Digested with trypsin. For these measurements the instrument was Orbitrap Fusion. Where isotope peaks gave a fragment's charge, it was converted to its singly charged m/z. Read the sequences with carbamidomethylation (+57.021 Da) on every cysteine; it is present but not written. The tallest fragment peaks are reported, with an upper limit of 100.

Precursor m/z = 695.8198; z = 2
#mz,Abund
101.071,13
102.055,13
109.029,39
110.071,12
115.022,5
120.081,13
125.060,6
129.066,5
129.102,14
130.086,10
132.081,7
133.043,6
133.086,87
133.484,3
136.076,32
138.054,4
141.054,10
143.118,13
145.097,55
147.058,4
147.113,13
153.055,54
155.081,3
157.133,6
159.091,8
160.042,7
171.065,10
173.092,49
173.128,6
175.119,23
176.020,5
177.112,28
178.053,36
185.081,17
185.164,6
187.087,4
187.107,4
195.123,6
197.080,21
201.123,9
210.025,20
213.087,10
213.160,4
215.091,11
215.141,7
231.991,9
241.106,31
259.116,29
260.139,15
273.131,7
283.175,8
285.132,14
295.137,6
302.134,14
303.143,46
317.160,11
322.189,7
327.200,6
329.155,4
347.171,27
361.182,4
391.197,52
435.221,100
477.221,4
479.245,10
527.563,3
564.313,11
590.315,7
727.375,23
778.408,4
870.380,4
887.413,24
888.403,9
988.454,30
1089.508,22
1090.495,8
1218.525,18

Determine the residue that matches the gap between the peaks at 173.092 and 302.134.
The observed gap, 129.042, agrees with the residue mass of glutamate (E), 129.043.

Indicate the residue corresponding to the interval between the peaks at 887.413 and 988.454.
Between the peaks lies a gap of 101.041, matching threonine (T), for which the residue mass is 101.048.

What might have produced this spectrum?
TAETTCYEIFR 99%

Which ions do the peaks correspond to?
102.055	immonium E
120.081	immonium F
133.043	immonium C(cam)
136.076	immonium Y
145.097	a2
155.081	b2-H2O
173.092	b2
175.119	y1
302.134	b3
322.189	y2
564.313	y4
727.375	y5
870.380	y6-NH3
887.413	y6
988.454	y7
1089.508	y8